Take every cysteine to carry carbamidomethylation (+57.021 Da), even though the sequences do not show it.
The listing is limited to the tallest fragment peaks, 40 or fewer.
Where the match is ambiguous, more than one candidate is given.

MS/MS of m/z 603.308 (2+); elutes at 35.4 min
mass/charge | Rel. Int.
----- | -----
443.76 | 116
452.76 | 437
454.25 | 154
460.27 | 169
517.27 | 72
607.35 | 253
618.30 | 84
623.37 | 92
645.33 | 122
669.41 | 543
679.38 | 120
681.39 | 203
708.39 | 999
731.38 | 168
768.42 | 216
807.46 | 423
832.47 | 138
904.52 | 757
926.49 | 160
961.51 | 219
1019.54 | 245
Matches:
1) ADDPVTFAELK (99%)
Calculated monoisotopic mass: 1204.5976 Da; Intensity explained: 60%; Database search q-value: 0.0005; Observed mass: 1204.601 Da; Peptide ends: one end was not made by the enzyme
Explained peaks: y4 (460.27), y5 (607.35), y6 (708.39), y7 (807.46), y8 (904.52), y8(2+) (452.76), y9 (1019.54), y8-H2O(2+) (443.76)

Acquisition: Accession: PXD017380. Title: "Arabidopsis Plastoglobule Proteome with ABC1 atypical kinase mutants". Source species: Arabidopsis thaliana. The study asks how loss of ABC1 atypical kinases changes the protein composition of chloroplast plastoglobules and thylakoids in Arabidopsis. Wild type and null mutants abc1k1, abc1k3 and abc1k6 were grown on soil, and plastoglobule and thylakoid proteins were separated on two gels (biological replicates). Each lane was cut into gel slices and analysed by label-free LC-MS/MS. The protease used was trypsin. Instrument = Q Exactive.